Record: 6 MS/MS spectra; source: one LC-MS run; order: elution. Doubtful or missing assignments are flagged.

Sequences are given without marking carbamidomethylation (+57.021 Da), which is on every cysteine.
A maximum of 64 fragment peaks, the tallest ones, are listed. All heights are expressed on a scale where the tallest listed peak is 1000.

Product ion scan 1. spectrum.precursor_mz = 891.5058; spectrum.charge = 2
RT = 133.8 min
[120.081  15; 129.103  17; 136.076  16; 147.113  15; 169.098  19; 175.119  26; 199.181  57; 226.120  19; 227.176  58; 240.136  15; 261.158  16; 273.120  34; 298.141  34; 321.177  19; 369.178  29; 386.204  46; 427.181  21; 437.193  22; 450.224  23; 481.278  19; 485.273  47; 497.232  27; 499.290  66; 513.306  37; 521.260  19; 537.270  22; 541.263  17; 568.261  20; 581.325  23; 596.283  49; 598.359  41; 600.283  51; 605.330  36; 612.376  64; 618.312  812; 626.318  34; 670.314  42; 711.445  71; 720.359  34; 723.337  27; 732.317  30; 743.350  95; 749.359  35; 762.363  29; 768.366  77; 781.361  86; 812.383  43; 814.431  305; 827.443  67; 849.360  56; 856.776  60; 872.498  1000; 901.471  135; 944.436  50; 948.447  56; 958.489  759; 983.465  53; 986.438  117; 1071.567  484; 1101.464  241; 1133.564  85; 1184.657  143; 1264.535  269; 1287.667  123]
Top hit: LLVSGQLIGSPVPAESSK
Confidence in the match: confident
Other contenders: none found
Share of listed intensity explained: 48%; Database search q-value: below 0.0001
Fragment ions: y1 = 147.11 | y3 = 321.18 | y4 = 450.22 | y5 = 521.26 | y6 = 618.31 | y8 = 814.43 | y9 = 901.47 | y10 = 958.49 | y11 = 1071.57 | y12 = 1184.66 | b2 = 227.18 | b6 = 598.36 | b7 = 711.45 | y1-H2O = 129.10 | b6-NH3 = 581.33 | a2 = 199.18 | internal-PA = 169.10 | internal-SGQ = 273.12 | internal-PAE = 298.14 | internal-SGQL = 386.20

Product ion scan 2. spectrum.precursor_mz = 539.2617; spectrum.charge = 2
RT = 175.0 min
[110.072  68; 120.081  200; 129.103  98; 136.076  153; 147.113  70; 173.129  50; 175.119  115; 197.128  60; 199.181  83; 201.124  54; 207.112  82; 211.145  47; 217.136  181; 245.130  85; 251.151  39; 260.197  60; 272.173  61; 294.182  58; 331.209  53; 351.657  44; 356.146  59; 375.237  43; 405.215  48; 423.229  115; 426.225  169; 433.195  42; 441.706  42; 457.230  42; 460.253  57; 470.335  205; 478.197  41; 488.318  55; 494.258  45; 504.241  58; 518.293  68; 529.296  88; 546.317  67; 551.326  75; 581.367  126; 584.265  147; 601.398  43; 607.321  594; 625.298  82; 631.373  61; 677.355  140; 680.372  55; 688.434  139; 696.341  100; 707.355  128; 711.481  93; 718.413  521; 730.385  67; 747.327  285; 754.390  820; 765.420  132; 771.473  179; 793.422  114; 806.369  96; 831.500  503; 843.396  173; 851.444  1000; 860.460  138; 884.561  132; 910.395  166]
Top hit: FSFAMAFEK
Confidence in the match: fairly confident
Other contenders: none found
Share of listed intensity explained: 13%; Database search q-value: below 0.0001
Fragment ions: y1 = 147.11 | y3 = 423.23 | y4 = 494.26 | y5 = 625.30 | y6 = 696.34 | y7 = 843.40 | b5 = 584.27 | y1-H2O = 129.10 | y3-H2O = 405.22 | a2 = 207.11 | imm. F = 120.08

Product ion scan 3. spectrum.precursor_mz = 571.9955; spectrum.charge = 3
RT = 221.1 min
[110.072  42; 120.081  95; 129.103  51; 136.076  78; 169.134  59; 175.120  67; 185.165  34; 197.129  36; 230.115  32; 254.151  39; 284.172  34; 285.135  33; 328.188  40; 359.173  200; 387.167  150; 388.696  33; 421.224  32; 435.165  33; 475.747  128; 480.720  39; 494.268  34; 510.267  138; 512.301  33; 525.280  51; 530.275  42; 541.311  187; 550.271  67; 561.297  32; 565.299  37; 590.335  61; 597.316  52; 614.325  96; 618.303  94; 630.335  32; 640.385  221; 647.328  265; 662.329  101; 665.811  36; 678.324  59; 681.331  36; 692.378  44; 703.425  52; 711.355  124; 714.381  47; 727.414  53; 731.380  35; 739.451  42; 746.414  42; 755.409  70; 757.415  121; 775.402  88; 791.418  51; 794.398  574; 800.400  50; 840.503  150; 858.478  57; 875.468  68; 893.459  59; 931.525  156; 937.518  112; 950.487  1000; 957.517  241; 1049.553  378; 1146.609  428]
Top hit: YLFHTLVTVVGSLHK
Confidence in the match: confident
Other contenders: none found
Share of listed intensity explained: 21%; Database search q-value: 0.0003
Fragment ions: y2 = 284.17 | y5 = 541.31 | y6 = 640.39 | y7 = 739.45 | y8 = 840.50 | b5 = 662.33 | b6 = 775.40 | y1-H2O = 129.10 | b6-H2O = 757.42 | b8-H2O = 957.52 | imm. H = 110.07 | imm. F = 120.08 | imm. Y = 136.08

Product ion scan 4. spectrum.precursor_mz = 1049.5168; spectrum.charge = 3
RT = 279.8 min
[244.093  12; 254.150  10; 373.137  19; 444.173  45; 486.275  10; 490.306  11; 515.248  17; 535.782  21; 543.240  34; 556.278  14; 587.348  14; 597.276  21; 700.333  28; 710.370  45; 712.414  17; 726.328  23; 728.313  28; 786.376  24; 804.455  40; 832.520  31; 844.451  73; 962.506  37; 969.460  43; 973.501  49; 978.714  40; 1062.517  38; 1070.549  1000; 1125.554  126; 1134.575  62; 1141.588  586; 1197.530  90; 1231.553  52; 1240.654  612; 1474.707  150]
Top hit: NEEAVGQSELASLASSMTVTAPEGEALEVAR
Confidence in the match: fairly confident
Other contenders: none found
Share of listed intensity explained: 58%; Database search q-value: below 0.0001
Fragment ions: y5 = 587.35 | y8 = 844.45 | y9 = 973.50 | y10 = 1070.55 | y10++ = 535.78 | y11 = 1141.59 | b2 = 244.09 | b3 = 373.14 | b4 = 444.17 | b5 = 543.24 | b7 = 728.31 | b12-H2O = 1197.53 | a5 = 515.25

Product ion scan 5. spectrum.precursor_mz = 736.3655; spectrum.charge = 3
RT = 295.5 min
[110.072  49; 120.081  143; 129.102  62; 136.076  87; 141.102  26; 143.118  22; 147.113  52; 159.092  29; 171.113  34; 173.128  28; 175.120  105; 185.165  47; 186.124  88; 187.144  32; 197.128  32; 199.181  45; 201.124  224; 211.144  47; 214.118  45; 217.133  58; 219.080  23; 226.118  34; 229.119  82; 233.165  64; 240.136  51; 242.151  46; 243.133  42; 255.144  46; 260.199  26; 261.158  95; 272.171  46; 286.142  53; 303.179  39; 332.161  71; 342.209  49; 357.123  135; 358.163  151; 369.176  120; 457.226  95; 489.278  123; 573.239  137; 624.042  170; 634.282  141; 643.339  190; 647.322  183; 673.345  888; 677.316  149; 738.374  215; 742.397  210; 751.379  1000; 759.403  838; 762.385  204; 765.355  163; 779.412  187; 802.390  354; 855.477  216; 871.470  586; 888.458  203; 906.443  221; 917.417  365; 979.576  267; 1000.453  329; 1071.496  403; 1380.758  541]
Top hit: DIEVLFLLEAM(ox)DEPCIQR
Confidence in the match: fairly confident
Other contenders: none found
Share of listed intensity explained: 29%; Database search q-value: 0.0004
Fragment ions: y1 = 175.12 | y2 = 303.18 | y5 = 673.35 | y6 = 802.39 | y7 = 917.42 | b2 = 229.12 | b3 = 358.16 | b4 = 457.23 | y8-CH4SO = 1000.45 | y9-CH4SO = 1071.50 | a2 = 201.12 | imm. F = 120.08

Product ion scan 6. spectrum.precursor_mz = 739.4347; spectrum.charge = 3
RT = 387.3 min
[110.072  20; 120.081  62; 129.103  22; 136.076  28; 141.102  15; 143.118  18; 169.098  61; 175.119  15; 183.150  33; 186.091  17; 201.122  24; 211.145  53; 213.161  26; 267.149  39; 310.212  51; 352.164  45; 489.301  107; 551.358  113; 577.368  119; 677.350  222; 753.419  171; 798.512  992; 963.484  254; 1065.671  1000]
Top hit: GINALGFFFLAPAVPLVLQTK
Confidence in the match: tentative
Other contenders: none found
Fragment ions: y4 = 489.30 | y7 = 798.51 | y10 = 1065.67 | y1-H2O = 129.10 | b3-H2O = 267.15 | a2 = 143.12 | internal-AP-CO = 141.10 | internal-AP = 169.10 | internal-PL-CO = 183.15 | internal-PL = 211.15 | internal-LV = 213.16 | internal-VPL = 310.21 | internal-GFF = 352.16 | internal-PLVLQ = 551.36 | internal-PAVPLV = 577.37 | imm. F = 120.08

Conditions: Organisms in this study: Homo sapiens and Toxoplasma gondii RH. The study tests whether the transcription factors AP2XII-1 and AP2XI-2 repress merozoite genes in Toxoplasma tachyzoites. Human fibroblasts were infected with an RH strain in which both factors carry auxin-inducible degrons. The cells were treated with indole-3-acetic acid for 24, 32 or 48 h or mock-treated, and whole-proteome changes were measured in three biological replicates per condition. Experimental condition: strain: RH AP2XII-1 mAID / AP2XI-2 mAID; material: infected human foreskin fibroblast cells; genotype: AP2XII-1 and AP2XI-2 conditional double knockdown (auxin-inducible degron); treatment: indole-3-acetic acid (AP2 depletion); time: 48 h; medium: DMEM with 10% fetal bovine serum. Cleavage enzyme: trypsin. Measured on Q Exactive HF.